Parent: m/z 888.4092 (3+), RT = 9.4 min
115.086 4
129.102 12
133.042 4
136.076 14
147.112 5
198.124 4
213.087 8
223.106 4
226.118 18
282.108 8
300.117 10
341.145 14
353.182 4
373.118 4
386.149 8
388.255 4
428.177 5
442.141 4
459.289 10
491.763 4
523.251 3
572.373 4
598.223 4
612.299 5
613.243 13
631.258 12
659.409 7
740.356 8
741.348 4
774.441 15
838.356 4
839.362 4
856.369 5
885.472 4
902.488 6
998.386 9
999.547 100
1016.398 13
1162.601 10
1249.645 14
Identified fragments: 147.11: y1, 388.26: y3, 459.29: y4, 572.37: y5, 659.41: y6, 774.44: y7, 902.49: y8, 999.55: y9, 1162.60: y10, 1249.65: y11, 631.26: b5, 856.37: b7, 1016.40: b8, 129.10: y1-18, 885.47: y8-17, 491.76: y9-17^2, 613.24: b5-18, 838.36: b7-18, 998.39: b8-18, 198.12: internal PQ-28, 213.09: internal DP, 226.12: internal PQ, 282.11: internal PDS-18, 300.12: internal PDS, 341.15: internal DPQ, 373.12: internal C[Carbamidomethyl]PD, 386.15: internal PQC[Carbamidomethyl], 428.18: internal PQDS, 612.30: internal PQDSLA, 133.04: imm C(cam), 136.08: imm Y
Leading candidate: EEKEDPQC[Carbamidomethyl]PDSVSYPQDSLAQIK - almost certain, 99%
Modifications: carbamidomethylation on C8
Chemical formula: C112H175N29O44S
Theoretical neutral mass: 2662.2068 Da
Cleavages seen: 13 of 22
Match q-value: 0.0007

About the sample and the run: Proteolysis: trypsin. Which instrument? Orbitrap Fusion Lumos.